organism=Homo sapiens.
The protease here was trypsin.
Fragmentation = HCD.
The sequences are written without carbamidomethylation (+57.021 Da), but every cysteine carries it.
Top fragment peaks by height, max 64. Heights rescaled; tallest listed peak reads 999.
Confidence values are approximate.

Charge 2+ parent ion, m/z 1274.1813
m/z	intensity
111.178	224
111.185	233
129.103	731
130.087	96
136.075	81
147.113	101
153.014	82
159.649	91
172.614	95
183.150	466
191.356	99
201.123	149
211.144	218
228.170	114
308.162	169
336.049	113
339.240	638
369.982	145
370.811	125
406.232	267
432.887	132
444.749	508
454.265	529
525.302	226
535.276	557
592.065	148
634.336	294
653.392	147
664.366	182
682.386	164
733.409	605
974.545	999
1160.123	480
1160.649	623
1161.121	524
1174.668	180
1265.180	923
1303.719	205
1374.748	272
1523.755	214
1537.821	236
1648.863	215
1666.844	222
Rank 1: EVPLKDAKEYAESIGAIVVETSAK
Certainty: confident, 99%
Modified residues: none | Molecular formula: C113H187N27O39 | Calculated monoisotopic mass: 2546.3479 Da | Explained intensity: 72% | Source protein: Ras-related protein Rab-31 (RAB31, Q13636) | Position in protein: 128-151 | Organism: Homo sapiens | Observed mass: 2546.348 Da | Order not shown by the fragments: E1-V2, P3-D6, A7-K8, S13-I14, G15-I17, T21-A23
Peak labels: 129.103 (y1-H2O) | 130.087 (y1-NH3) | 136.075 (imm. Y) | 147.113 (y1) | 183.150 (PL-CO internal) | 201.123 (a2) | 211.144 (PL internal) | 308.162 (b3-H2O) | 339.240 (PLK internal) | 406.232 (y4) | 454.265 (PLKD internal) | 525.302 (PLKDA internal) | 535.276 (y5) | 634.336 (y6) | 664.366 (b6-H2O) | 682.386 (b6) | 733.409 (y7) | 974.545 (y10) | 1160.123 (y22++) | 1174.668 (y12) | 1265.180 (p-H2O++) | 1303.719 (y13) | 1374.748 (y14) | 1537.821 (y15) | 1648.863 (y16-H2O) | 1666.844 (y16)